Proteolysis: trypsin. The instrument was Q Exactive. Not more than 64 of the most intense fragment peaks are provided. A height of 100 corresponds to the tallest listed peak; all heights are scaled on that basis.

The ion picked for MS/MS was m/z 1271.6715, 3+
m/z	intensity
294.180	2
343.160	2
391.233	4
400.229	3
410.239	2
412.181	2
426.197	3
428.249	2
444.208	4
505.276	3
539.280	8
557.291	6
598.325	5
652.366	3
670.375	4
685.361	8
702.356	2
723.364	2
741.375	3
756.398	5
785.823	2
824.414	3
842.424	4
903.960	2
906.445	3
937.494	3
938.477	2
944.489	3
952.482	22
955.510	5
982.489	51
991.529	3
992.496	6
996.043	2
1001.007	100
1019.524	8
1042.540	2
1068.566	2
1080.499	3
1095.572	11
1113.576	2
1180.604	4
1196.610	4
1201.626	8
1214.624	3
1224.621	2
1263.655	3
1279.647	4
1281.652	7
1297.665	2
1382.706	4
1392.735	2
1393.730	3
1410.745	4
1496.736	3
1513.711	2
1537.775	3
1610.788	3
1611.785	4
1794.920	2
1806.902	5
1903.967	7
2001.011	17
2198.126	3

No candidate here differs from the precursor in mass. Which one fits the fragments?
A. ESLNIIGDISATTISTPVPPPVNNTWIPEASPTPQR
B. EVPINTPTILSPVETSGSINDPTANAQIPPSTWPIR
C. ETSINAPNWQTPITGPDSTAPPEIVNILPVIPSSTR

Answer: A
How many b and y ions match? 24 for A, 0 for B and 2 for C.

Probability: 0.90
What each peak is: int(PVP) at 294.180, int(PVPP) at 391.233, y3 at 400.229, b4-H2O at 426.197, int(SLNI) at 428.249, b4 at 444.208, int(PPPVN) at 505.276, b5-H2O at 539.280, b5 at 557.291, y5 at 598.325, b6-H2O at 652.366, b6 at 670.375, y6 at 685.361, y7 at 756.398, b8-H2O at 824.414, b8 at 842.424, y16^2 at 903.960, b9-H2O at 937.494, b9-NH3 at 938.477, y17^2 at 952.482, b9 at 955.510, y9 at 982.489, y18-NH3^2 at 992.496, y18^2 at 1001.007, b10 at 1042.540, y10 at 1095.572, b11 at 1113.576, b12-H2O at 1196.610, b12 at 1214.624, y11-H2O at 1263.655, y11 at 1281.652, b13-H2O at 1297.665, y12 at 1382.706, b14-H2O at 1410.745, y13 at 1496.736, y14 at 1610.788, y14 13C at 1611.785, y16 at 1806.902, y17 at 1903.967, y18 at 2001.011